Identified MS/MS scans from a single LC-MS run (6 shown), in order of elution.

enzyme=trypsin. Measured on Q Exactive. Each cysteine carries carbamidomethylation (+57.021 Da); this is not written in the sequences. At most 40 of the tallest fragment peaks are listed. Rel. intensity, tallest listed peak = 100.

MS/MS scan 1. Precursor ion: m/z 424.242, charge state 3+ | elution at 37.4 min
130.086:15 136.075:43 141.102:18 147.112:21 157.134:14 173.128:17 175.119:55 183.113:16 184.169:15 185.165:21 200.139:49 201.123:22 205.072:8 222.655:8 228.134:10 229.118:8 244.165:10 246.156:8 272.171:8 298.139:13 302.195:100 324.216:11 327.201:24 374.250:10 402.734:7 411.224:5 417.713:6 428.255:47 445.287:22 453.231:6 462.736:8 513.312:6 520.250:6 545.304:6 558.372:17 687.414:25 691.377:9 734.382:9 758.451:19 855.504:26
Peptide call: NLSTPAEIAAKR [0.99]
What each peak is: 175.119: y1 | 200.139: a2 | 428.255: y8(2+) | 855.504: y8 | 687.414: y6 | 445.287: y4 | 758.451: y7 | 558.372: y5 | 298.139: b3-NH3 | 374.250: y3 | 228.134: b2 | 411.224: int. PAEI

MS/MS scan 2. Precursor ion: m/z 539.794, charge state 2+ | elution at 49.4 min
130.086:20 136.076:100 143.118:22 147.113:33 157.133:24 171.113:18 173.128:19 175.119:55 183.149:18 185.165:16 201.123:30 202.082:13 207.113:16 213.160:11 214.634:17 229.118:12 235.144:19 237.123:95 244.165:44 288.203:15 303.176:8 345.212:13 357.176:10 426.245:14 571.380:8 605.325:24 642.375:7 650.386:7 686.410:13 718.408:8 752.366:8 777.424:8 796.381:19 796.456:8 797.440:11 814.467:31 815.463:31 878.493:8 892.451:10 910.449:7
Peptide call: TYQDLLTPK [0.95]
What each peak is: 136.076: immonium Y | 237.123: a2 | 244.165: y2 | 147.113: y1 | 814.467: y7 | 201.123: int. DL-CO | 130.086: y1-NH3 | 345.212: y3 | 686.410: y6 | 229.118: int. DL | 797.440: y7-NH3 | 357.176: int. QDL | 571.380: y5 | 796.456: y7-H2O

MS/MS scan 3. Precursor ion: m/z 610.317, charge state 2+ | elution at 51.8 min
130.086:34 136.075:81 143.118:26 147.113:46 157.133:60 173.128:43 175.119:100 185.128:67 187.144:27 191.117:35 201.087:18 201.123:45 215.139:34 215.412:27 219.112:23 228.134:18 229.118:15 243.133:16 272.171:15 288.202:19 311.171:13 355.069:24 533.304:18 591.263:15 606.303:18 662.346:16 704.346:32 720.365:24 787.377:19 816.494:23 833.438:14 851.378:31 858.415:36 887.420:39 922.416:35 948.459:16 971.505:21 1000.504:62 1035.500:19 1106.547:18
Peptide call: IALAM[Oxidation]IEDAEK [0.99]
What each peak is: 185.128: b2 | 157.133: a2 | 147.113: y1 | 858.415: y8-CH4SO | 922.416: y8 | 130.086: y1-NH3 | 704.346: y6 | 851.378: y7 | 971.505: y9-CH4SO | 1035.500: y9 | 787.377: y7-CH4SO | 1106.547: y10 | 591.263: y5

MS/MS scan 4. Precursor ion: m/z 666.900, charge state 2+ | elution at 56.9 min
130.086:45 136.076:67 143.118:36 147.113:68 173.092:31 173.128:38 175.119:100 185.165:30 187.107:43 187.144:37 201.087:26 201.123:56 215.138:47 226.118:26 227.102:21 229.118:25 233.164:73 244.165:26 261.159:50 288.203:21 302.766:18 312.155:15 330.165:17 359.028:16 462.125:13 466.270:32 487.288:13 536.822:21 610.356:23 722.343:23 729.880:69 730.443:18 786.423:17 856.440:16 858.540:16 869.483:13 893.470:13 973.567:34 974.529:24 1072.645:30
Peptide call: LFVDKNVSALVK [0.98]
What each peak is: 233.164: a2 | 147.113: y1 | 261.159: b2 | 130.086: y1-NH3 | 973.567: y9 | 974.529: b9 | 610.356: y11(2+) | 536.822: y10(2+) | 730.443: y7 | 858.540: y8 | 487.288: y9(2+)

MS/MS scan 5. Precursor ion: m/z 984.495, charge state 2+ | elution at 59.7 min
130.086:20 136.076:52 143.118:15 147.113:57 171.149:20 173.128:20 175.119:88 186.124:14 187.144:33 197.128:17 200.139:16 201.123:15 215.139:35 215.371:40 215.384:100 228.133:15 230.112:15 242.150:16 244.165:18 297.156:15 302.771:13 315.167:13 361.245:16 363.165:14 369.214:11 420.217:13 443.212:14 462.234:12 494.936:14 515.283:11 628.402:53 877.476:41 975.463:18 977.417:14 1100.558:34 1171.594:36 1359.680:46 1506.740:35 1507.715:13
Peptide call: FSQVFSTADDNQPAVTIK [0.90]
What each peak is: 147.113: y1 | 628.402: y6 | 1359.680: y13 | 1171.594: y11 | 1506.740: y14 | 1100.558: y10 | 130.086: y1-NH3 | 361.245: y3 | 297.156: int. QPA | 363.165: b3 | 315.167: int. SQV | 462.234: b4 | 369.214: int. PAVT

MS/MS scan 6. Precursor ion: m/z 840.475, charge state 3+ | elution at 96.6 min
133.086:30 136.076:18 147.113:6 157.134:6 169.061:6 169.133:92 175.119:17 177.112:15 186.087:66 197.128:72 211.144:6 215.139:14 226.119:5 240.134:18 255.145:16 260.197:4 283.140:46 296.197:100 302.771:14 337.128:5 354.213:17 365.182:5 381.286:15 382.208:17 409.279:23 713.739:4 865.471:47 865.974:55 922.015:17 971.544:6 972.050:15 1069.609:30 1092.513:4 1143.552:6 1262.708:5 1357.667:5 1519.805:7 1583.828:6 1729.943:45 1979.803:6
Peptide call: ANPVPVVIPIGAEDKFEGVVDLIK [0.90]
What each peak is: 296.197: int. VPV | 186.087: b2 | 865.974: y16(2+) isotope | 865.471: y16(2+) | 283.140: b3 | 1729.943: y16 | 1069.609: y20(2+) | 409.279: int. PVVI | 382.208: b4 | 354.213: a4 | 922.015: y17(2+) | 255.145: a3 | 1519.805: y14 | 169.061: b2-NH3 | 971.544: y18(2+) | 147.113: y1 | 365.182: b4-NH3 | 1262.708: y11 | 260.197: y2